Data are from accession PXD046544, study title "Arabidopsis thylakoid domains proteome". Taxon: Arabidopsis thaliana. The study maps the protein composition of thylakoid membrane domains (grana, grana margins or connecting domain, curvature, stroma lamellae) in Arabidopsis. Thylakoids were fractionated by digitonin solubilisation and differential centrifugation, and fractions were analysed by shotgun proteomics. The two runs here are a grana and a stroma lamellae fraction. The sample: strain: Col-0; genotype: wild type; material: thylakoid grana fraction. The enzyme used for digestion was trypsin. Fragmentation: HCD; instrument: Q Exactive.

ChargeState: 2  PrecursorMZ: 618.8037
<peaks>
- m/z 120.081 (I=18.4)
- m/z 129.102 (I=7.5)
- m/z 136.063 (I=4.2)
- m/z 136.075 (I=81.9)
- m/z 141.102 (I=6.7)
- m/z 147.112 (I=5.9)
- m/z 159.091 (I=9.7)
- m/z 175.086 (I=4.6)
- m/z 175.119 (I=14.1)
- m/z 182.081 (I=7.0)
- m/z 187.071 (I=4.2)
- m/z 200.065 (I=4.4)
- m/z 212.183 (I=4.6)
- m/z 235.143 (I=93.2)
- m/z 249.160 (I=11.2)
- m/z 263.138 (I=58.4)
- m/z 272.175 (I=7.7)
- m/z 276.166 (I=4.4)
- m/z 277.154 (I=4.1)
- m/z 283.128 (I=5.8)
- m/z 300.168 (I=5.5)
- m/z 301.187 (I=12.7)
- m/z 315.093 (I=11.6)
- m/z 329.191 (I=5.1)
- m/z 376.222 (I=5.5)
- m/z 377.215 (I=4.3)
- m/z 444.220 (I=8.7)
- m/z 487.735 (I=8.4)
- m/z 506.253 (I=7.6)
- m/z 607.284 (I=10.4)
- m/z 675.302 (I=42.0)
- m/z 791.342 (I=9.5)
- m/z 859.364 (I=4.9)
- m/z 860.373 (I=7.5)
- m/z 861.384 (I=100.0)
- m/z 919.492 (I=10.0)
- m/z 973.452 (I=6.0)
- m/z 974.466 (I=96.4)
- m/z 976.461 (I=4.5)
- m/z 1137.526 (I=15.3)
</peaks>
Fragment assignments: -
Likeliest peptide: unidentified
Precursor neutral mass: 1235.593 Da